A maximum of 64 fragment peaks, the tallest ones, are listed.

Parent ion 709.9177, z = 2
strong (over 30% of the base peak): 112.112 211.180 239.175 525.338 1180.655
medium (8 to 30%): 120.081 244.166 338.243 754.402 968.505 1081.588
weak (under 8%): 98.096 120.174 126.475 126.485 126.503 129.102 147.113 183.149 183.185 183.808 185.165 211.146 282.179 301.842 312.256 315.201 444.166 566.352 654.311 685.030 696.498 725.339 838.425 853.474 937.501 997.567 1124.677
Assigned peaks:
147.11	y1
244.17	y2
315.20	y3
525.34	y5
754.40	y7
853.47	y8
968.51	y9
1081.59	y10
1180.66	y11
239.18	b2
338.24	b3
566.35	b5
129.10	y1-18
98.10	a1
211.18	a2
183.15	int PL-28
211.15	int PL
282.18	int PLA
First choice: (+26.02)-VIVIDVNDPLAPK
Reliability: 0.75
Measured neutral mass: 1417.821 Da

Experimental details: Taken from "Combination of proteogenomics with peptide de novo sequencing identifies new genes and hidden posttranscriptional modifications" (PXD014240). The sample derives from Sordaria macrospora. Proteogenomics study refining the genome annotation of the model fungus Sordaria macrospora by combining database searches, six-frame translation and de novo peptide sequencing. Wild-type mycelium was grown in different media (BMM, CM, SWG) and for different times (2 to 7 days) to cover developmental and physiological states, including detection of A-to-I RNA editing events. The sample: strain: R19027 (wild type); genotype: wild type; genome: PRJNA391581; material: mycelium; time: 7 days; medium: BMM liquid medium; method: trypsin digestion, pH 8. Enzyme used for proteolysis: trypsin.